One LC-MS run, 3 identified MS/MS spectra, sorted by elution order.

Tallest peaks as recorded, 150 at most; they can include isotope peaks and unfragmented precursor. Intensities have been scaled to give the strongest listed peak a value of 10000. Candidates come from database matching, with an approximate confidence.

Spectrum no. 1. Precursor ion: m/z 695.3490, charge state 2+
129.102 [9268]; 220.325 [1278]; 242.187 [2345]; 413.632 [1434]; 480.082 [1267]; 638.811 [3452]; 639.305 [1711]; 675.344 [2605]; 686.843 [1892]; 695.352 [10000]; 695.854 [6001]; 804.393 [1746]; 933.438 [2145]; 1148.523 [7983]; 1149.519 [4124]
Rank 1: LKSQEESEINGR
How sure: probable, 90%
Fragment ions: [(675.344, "y6"), (804.393, "y7"), (933.438, "y8"), (1148.523, "y10"), (638.811, "y11++"), (242.187, "b2"), (686.843, "p-NH3++"), (695.352, "p++"), (695.854, "p++ 13C"), (1149.519, "y10 13C")]

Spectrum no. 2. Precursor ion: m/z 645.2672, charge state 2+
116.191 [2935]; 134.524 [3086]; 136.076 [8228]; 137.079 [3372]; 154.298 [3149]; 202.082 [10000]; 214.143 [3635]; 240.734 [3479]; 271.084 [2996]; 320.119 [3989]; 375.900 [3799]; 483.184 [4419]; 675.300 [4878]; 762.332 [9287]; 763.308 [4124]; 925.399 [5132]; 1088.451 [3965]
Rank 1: SNYYSYYSDK
How sure: probable, 90%
Fragment ions: [(675.300, "y5"), (762.332, "y6"), (925.399, "y7"), (1088.451, "y8"), (202.082, "b2"), (136.076, "Y immonium")]

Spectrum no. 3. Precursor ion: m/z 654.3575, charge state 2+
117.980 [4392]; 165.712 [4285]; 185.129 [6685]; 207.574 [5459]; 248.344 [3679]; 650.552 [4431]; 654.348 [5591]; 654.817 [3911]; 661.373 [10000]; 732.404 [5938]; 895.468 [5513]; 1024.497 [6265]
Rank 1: LAVEYAPNFKR
How sure: probable, 90%
Fragment ions: [(661.373, "y5"), (732.404, "y6"), (895.468, "y7"), (185.129, "b2")]

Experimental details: Biological source: Eubacterium maltosivorans. Digestion: trypsin. Spectra were acquired by HCD fragmentation; the instrument was Orbitrap Exploris 480.